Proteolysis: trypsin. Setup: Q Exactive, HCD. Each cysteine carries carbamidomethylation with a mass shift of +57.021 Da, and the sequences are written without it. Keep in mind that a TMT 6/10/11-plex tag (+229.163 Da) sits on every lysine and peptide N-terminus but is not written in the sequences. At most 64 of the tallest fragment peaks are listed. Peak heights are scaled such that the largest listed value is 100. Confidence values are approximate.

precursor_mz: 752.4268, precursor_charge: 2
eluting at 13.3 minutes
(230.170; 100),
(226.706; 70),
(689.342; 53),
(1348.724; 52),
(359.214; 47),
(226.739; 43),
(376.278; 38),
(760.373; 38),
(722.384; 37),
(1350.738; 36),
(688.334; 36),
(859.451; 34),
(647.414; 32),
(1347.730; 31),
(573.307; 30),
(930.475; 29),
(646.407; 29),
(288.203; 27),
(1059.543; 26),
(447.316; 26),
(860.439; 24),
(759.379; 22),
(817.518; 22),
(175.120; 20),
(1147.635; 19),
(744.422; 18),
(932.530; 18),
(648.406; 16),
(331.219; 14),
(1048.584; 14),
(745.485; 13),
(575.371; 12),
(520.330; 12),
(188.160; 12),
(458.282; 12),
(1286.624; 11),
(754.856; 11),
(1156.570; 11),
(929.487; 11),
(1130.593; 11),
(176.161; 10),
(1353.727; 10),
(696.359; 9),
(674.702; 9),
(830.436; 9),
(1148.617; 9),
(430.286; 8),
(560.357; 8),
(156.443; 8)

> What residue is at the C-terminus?
It is lysine (K).

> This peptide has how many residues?
It has 10 residues.

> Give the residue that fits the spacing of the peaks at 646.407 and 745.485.
The gap is 99.078, which matches valine (V), residue mass 99.068.

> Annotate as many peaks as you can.
m/z 376.28: y1 +K
m/z 447.32: y2 +A
m/z 575.37: y3 +Q
m/z 646.41: y4 +A
m/z 745.49: y5 +V
m/z 359.21: b1 +E
m/z 458.28: b2 +V
m/z 573.31: b3 +D
m/z 688.33: b4 +D
m/z 759.38: b5 +A
m/z 929.49: b7 +VA
m/z 331.22: a1
m/z 430.29: a2
m/z 230.17: cleaved tag

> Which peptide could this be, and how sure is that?
EVDDAVAQAK
Chance of being right: 0.90

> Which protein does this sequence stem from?
Pyruvate dehydrogenase E1 component subunit alpha-2, mitochondrial (IAR4, Q8H1Y0), residues 348 to 357 (shared; other genes: 2).

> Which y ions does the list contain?
y1, y2, y3, y4 and y5.

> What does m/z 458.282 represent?
The peak at m/z 458.282 comes from b2, that is, the first 2 residues (EV), charge 1+.

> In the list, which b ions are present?
b1, b2, b3, b4, b5 and b7.